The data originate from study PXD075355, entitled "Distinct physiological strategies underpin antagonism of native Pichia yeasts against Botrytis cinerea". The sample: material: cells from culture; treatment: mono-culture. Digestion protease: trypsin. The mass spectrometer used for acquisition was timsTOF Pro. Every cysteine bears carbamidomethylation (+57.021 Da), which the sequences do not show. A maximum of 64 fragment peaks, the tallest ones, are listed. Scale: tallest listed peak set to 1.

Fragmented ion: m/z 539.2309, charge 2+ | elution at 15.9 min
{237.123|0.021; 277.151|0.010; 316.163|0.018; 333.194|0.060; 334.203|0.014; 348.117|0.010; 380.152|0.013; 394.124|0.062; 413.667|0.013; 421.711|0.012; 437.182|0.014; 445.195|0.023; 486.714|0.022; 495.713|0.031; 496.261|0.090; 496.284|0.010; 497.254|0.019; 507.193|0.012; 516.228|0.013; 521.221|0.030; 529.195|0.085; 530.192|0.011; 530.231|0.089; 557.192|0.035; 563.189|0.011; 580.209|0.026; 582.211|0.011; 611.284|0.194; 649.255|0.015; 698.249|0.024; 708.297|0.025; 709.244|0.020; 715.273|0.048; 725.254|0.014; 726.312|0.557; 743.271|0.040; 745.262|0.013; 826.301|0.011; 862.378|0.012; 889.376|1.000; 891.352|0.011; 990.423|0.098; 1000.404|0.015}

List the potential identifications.
STYDDYWK, 0.99

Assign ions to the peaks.
316.163: y2-NH3
333.194: y2
394.124: internal YDD
445.195: y6++
486.714: y7-H2O++
495.713: y7++
496.261: y3
530.231: precursor-H2O++
557.192: internal YDDY
580.209: internal DDYW
582.211: b5
611.284: y4
708.297: y5-H2O
726.312: y5
745.262: b6
889.376: y6
990.423: y7

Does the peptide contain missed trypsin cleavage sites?
None.

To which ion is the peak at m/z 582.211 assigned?
m/z 582.211 is labelled b5, which refers to the first 5 residues (STYDD), charge 1+.

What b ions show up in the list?
b5 and b6.

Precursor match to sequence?
Using the theoretical m/z of 539.2298, one obtains an error of +2.0 ppm.